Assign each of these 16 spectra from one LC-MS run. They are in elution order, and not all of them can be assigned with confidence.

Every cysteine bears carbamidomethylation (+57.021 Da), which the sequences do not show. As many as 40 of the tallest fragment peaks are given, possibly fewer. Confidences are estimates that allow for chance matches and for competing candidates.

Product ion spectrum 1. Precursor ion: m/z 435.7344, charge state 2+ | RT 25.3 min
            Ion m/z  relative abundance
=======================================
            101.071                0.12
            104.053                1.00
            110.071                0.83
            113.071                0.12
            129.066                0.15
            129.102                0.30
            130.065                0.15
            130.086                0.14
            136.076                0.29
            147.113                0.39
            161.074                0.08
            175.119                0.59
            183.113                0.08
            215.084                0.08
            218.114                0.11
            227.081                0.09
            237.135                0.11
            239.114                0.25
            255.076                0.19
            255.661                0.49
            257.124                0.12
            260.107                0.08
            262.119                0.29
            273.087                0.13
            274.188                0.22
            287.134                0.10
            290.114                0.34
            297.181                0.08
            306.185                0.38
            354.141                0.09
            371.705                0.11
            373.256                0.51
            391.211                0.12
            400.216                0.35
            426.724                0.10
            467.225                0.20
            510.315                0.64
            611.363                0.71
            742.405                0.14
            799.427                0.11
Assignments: 175.119 [y(1)+]; 274.188 [y(2)+]; 373.256 [y(3)+]; 510.315 [y(4)+]; 255.661 [y(4)++]; 611.363 [y(5)+]; 306.185 [y(5)++]; 742.405 [y(6)+]; 371.705 [y(6)++]; 799.427 [y(7)+]; 400.216 [y(7)++]; 129.066 [b(2)+]; 260.107 [b(3)+]; 297.181 [y(5)-H2O++]; 391.211 [y(7)-H2O++]; 101.071 [a(2)+]; 237.135 [HV internal]; 239.114 [TH internal]; 104.053 [M immonium]; 110.071 [H immonium]
Peptide matches:
* AGMTHVVR (0.99)

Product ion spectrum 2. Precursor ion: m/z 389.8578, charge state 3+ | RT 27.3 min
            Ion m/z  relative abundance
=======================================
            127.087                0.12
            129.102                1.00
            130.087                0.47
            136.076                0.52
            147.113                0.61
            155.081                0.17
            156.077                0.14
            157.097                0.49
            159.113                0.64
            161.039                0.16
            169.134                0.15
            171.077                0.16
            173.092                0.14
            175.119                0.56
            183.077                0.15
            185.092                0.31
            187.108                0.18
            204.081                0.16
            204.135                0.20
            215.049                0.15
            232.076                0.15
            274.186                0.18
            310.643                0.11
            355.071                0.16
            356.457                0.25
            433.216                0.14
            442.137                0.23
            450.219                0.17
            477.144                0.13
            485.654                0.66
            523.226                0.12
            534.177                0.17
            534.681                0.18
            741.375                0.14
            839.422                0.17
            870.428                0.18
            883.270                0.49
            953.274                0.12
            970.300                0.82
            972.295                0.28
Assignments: 147.113 [y(1)+]; 204.135 [y(2)+]; 159.113 [y(3)++]; 232.076 [b(2)+]; 129.102 [y(1)-H2O+]; 130.087 [y(1)-NH3+]; 187.108 [y(2)-NH3+]; 204.081 [a(2)+]
Peptide matches:
* ACPGGAAEHIGK (0.90)

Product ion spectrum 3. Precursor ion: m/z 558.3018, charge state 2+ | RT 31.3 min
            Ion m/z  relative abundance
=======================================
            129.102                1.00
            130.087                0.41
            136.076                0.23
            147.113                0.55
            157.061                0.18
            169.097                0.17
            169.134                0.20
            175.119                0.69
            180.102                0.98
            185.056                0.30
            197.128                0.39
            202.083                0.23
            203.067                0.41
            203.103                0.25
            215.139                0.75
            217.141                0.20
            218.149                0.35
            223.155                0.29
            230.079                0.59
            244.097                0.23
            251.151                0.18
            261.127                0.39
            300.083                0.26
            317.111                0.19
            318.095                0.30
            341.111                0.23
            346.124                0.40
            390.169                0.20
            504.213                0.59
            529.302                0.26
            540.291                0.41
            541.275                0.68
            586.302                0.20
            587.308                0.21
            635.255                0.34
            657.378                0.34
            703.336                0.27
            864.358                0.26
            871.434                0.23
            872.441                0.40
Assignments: 147.113 [y(1)+]; 218.149 [y(2)+]; 529.302 [y(5)+]; 346.124 [b(3)+]; 587.308 [b(5)+]; 129.102 [y(1)-H2O+]; 130.087 [y(1)-NH3+]; 203.103 [a(2)+]
Peptide matches:
* TEDIKPVDAK (0.90)

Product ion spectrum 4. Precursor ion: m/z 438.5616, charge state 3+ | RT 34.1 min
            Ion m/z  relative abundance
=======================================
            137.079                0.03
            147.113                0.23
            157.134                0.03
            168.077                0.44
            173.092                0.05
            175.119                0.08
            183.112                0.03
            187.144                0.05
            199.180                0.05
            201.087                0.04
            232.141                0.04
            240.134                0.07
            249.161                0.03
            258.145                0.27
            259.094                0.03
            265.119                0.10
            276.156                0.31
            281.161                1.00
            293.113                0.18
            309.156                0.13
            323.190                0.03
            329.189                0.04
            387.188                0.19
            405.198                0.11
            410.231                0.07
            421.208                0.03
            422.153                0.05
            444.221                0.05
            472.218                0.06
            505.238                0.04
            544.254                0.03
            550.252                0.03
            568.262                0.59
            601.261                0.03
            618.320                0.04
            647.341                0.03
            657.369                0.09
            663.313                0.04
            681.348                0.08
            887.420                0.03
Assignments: 175.119 [y(1)+]; 657.369 [y(5)+]; 329.189 [y(5)++]; 887.420 [y(7)+]; 444.221 [y(7)++]; 544.254 [y(9)++]; 199.180 [a(2)+]
Peptide matches:
* ILAEDDPEKQR (0.90)

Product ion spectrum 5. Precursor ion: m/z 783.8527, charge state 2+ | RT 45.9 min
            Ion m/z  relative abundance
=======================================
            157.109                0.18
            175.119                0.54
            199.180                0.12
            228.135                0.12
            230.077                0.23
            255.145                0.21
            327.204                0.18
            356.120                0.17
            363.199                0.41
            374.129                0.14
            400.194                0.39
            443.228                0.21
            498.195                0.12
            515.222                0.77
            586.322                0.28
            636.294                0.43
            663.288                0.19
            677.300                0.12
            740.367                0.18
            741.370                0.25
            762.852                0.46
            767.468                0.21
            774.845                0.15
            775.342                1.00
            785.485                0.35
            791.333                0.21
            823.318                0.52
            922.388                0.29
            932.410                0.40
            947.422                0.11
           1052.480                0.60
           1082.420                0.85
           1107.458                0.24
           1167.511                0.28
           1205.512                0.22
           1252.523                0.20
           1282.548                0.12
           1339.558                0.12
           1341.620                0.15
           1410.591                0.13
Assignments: 175.119 [y(1)+]; 363.199 [y(3)+]; 677.300 [y(6)+]; 1052.480 [y(9)+]; 1167.511 [y(10)+]; 1282.548 [y(11)+]; 1410.591 [y(12)+]; 400.194 [b(3)+]; 515.222 [b(4)+]; 791.333 [b(6)+]; 947.422 [b(8)+]; 1107.458 [b(9)+]; 157.109 [y(1)-H2O+]; 443.228 [y(4)-NH3+]; 498.195 [b(4)-NH3+]; 774.845 [prec-H2O++]; 775.342 [prec-NH3++]
Peptide matches:
* RQDDFEVGCPTSR (0.99)

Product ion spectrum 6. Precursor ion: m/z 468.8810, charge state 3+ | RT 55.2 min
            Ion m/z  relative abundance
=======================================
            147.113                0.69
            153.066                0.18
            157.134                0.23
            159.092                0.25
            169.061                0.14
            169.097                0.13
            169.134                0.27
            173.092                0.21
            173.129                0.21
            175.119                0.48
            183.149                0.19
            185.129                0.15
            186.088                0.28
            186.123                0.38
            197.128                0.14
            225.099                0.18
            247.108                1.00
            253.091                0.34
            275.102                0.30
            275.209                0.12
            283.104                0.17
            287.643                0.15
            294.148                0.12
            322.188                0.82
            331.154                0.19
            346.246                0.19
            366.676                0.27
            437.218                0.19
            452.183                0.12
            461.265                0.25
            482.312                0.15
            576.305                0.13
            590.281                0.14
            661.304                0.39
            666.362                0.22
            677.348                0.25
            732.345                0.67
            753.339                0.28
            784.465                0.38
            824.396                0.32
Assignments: 175.119 [y(1)+]; 322.188 [y(2)+]; 437.218 [y(3)+]; 287.643 [y(4)++]; 661.304 [y(5)+]; 331.154 [y(5)++]; 732.345 [y(6)+]; 366.676 [y(6)++]; 275.102 [b(2)+]; 247.108 [a(2)+]
Peptide matches:
* (-17.03)-QYGQNVASHDFR (0.99)

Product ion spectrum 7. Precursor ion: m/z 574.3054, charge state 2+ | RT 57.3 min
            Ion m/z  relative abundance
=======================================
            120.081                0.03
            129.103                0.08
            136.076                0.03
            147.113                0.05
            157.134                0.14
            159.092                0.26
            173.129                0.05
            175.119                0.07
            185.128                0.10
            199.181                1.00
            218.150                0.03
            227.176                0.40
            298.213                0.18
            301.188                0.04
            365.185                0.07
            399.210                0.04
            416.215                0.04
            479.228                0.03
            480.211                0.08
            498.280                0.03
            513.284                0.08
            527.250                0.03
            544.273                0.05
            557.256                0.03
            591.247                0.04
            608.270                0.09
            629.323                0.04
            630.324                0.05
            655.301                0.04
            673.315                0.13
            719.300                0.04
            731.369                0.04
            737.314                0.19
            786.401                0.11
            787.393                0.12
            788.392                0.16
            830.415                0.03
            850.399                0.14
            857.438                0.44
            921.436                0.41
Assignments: 147.113 [y(1)+]; 218.150 [y(2)+]; 365.185 [y(3)+]; 480.211 [y(4)+]; 608.270 [y(5)+]; 737.314 [y(6)+]; 850.399 [y(7)+]; 921.436 [y(8)+]; 227.176 [b(2)+]; 298.213 [b(3)+]; 129.103 [y(1)-H2O+]; 301.188 [y(3)-CH4SO+]; 416.215 [y(4)-CH4SO+]; 544.273 [y(5)-CH4SO+]; 591.247 [y(5)-NH3+]; 673.315 [y(6)-CH4SO+]; 719.300 [y(6)-H2O+]; 786.401 [y(7)-CH4SO+]; 857.438 [y(8)-CH4SO+]; 199.181 [a(2)+]; 157.134 [IA-CO internal]; 185.128 [IA internal]
Peptide matches:
* LIALEQDM(+15.99)AK (0.99)

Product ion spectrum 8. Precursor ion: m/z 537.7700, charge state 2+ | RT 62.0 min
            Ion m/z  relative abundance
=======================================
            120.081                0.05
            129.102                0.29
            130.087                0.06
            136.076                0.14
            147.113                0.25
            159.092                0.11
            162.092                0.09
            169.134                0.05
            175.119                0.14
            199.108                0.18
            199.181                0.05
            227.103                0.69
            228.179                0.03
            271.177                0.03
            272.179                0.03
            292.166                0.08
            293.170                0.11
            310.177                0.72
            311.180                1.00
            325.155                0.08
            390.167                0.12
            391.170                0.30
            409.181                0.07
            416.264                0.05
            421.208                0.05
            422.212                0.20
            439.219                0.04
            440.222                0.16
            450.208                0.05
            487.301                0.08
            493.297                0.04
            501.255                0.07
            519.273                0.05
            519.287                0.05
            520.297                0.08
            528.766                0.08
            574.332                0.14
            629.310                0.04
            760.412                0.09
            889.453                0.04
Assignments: 175.119 [y(1)+]; 416.264 [y(4)+]; 487.301 [y(5)+]; 574.332 [y(6)+]; 760.412 [y(7)+]; 889.453 [y(8)+]; 528.766 [prec-H2O++]; 159.092 [W immonium]
Peptide matches:
* QGEWSAALGR (0.90)

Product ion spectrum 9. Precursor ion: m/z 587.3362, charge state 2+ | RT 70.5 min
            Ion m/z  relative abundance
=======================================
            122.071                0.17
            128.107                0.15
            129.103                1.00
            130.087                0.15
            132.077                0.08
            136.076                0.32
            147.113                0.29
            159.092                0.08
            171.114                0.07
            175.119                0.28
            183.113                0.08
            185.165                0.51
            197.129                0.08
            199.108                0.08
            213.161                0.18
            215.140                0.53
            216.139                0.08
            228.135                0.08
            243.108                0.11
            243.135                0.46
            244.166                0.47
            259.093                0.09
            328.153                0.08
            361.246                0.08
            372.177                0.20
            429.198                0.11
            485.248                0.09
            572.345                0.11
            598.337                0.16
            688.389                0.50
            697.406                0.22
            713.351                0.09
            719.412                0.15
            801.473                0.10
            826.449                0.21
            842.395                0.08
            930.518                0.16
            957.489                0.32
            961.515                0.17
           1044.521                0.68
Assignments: 147.113 [y(1)+]; 244.166 [y(2)+]; 572.345 [y(5)+]; 719.412 [y(6)+]; 961.515 [y(8)+]; 213.161 [b(2)+]; 930.518 [b(8)+]; 129.103 [y(1)-H2O+]; 130.087 [y(1)-NH3+]; 185.165 [a(2)+]
Peptide matches:
* VLNQFSQIPK (0.99)
Likely also present: LEELPTETLK/2 at m/z 586.82, with 243.135 [b(2)+]; 361.246 [y(3)+]; 372.177 [b(3)+]; 688.389 [y(6)+]; 801.473 [y(7)+]

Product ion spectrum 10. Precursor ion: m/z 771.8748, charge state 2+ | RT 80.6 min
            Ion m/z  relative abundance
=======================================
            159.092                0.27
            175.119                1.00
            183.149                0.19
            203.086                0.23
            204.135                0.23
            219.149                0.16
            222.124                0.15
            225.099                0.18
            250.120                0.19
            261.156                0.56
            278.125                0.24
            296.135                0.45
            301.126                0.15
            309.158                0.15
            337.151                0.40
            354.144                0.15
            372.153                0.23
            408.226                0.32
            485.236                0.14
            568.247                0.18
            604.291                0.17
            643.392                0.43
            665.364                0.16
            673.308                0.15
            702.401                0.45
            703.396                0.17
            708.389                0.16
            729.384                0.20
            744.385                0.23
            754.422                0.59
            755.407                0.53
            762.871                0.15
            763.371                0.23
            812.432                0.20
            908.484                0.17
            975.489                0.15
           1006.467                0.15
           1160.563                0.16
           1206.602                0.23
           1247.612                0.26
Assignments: 204.135 [y(2)+]; 261.156 [y(3)+]; 408.226 [y(4)+]; 665.364 [y(7)+]; 812.432 [y(8)+]; 975.489 [y(9)+]; 1160.563 [y(11)+]; 1247.612 [y(12)+]; 296.135 [b(3)+]; 568.247 [b(6)+]; 278.125 [b(3)-H2O+]; 762.871 [prec-H2O++]; 763.371 [prec-H2O++ 13C]
Peptide matches:
* SAHSNAYFSGLFGGK (0.90)

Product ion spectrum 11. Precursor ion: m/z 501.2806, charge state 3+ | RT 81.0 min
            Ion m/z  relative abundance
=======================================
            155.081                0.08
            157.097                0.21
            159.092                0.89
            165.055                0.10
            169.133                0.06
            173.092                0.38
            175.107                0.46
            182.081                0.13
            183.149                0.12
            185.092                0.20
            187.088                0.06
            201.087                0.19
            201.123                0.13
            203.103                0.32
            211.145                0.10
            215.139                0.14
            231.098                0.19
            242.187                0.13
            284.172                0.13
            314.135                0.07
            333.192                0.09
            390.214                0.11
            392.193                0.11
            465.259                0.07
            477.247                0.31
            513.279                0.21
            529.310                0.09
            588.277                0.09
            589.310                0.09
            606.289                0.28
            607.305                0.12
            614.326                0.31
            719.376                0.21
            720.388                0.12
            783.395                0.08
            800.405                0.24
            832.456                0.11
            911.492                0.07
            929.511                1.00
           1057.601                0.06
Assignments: 333.192 [y(2)+]; 390.214 [y(3)+]; 477.247 [y(4)+]; 606.289 [y(5)+]; 719.376 [y(6)+]; 832.456 [y(7)+]; 929.511 [y(8)+]; 465.259 [y(8)++]; 1057.601 [y(9)+]; 529.310 [y(9)++]; 203.103 [b(2)+]; 588.277 [y(5)-H2O+]; 911.492 [y(8)-H2O+]; 185.092 [b(2)-H2O+]; 314.135 [b(3)-H2O+]; 175.107 [a(2)+]; 183.149 [PL-CO internal]; 211.145 [PL internal]; 231.098 [TE internal]; 242.187 [LK internal]; 159.092 [W immonium]
Peptide matches:
* TTELKPLLESGWK (0.99)

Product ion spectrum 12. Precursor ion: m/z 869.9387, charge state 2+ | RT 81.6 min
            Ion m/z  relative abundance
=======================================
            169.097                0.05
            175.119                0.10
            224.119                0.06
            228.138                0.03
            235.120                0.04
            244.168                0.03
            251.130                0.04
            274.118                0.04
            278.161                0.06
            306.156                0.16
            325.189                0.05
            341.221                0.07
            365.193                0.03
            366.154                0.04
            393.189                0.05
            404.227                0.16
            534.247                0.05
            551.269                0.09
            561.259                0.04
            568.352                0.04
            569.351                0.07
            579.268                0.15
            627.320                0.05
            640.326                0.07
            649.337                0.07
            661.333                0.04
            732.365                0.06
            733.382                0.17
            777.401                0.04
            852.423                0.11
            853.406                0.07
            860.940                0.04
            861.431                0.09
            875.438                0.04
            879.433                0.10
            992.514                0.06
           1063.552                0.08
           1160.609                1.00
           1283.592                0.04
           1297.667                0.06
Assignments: 175.119 [y(1)+]; 404.227 [y(4)+]; 661.333 [y(7)+]; 732.365 [y(8)+]; 879.433 [y(9)+]; 992.514 [y(10)+]; 1063.552 [y(11)+]; 1160.609 [y(12)+]; 1297.667 [y(13)+]; 649.337 [y(13)++]; 733.382 [y(15)++]; 274.118 [b(2)+]; 579.268 [b(5)+]; 640.326 [y(13)-H2O++]; 561.259 [b(5)-H2O+]; 860.940 [prec-H2O++]; 861.431 [prec-NH3++]; 169.097 [PA internal]; 235.120 [HP internal]; 306.156 [PAH internal]; 393.189 [SPAH internal]
Peptide matches:
* WSPAHPALFAAADAASR (0.99)

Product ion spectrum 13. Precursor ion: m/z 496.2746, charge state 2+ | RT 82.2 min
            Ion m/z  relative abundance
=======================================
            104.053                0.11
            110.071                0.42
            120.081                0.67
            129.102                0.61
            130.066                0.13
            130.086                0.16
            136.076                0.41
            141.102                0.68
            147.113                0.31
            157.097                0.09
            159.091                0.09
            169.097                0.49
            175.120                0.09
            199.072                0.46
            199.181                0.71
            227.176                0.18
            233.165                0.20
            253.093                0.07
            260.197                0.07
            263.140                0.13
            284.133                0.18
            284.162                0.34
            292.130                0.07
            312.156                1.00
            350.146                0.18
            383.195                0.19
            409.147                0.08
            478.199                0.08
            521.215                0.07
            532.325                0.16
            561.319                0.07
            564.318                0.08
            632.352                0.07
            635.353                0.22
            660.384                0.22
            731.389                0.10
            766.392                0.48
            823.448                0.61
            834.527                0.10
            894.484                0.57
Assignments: 147.113 [y(1)+]; 731.389 [y(7)+]; 129.102 [y(1)-H2O+]; 130.086 [y(1)-NH3+]; 233.165 [a(2)+]; 120.081 [F immonium]
Peptide matches:
* FLDVALDAK (0.70)

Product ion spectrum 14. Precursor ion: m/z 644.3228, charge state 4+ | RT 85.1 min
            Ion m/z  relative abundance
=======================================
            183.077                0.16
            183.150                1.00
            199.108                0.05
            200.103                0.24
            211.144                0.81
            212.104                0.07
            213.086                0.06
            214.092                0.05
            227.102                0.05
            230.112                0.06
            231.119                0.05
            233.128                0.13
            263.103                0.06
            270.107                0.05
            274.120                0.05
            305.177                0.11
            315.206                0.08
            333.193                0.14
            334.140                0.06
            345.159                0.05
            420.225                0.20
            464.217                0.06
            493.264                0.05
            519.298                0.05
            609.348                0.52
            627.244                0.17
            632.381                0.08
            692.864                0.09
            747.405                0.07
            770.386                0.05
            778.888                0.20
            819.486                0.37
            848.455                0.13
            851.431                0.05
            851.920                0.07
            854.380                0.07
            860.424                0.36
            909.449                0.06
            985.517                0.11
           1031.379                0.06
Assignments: 609.348 [y(5)+]; 305.177 [y(5)++]; 819.486 [y(7)+]; 747.405 [y(13)++]; 200.103 [b(2)+]; 183.077 [b(2)-NH3+]; 334.140 [FDA internal]
Peptide matches:
* AQFDAWYAQHDHTAIPIPSHLR (0.60)

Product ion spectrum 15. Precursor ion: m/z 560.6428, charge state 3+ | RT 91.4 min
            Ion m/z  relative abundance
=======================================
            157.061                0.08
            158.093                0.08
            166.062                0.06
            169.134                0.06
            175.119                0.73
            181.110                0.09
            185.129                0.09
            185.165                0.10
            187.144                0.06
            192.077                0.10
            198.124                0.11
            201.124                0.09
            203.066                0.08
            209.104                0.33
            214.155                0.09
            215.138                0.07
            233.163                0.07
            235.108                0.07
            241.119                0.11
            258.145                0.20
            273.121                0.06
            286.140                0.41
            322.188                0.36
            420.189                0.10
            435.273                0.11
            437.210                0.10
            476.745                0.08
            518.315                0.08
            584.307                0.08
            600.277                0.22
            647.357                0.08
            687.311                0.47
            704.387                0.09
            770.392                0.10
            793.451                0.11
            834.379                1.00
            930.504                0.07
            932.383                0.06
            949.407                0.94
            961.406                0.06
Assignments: 793.451 [y(7)+]; 930.504 [y(8)+]; 209.104 [b(2)+]; 322.188 [b(3)+]; 181.110 [a(2)+]
Peptide matches:
* AHIESVLHGFELSIK (0.90)

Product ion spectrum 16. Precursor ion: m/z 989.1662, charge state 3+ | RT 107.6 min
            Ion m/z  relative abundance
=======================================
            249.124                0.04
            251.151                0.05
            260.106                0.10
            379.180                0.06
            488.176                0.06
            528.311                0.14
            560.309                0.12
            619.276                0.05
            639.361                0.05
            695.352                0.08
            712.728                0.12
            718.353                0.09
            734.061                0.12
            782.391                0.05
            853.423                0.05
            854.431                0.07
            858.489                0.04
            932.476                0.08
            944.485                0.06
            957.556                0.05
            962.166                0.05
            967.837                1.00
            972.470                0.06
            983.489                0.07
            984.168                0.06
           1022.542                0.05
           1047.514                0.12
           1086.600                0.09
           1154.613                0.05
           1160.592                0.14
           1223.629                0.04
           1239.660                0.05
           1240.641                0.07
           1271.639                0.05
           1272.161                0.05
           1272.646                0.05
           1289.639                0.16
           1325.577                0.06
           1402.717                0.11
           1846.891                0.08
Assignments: 560.309 [y(9)++]; 854.431 [y(15)++]; 1022.542 [y(19)++]; 260.106 [b(3)+]; 1846.891 [b(18)+]; 639.361 [y(6)-CH4SO+]; 528.311 [y(9)-CH4SO++]; 1271.639 [y(23)-NH3++]; 967.837 [prec-CH4SO+++]; 983.489 [prec-NH3+++]
Peptide matches:
* AMGFPFDRPAPAATTLSDFLRPNM(+15.99)AVR (0.60)

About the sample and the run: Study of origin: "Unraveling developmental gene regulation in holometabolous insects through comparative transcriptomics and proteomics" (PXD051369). The sample was obtained from Bombyx mori. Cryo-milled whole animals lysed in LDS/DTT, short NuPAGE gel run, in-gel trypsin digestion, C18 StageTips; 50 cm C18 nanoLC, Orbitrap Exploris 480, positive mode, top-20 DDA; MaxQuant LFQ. Sample conditions: material: whole animal; time: egg, freshly laid (white); stage: egg. Protease used: trypsin. Instrument used: Orbitrap Exploris 480. Fragmentation used: HCD.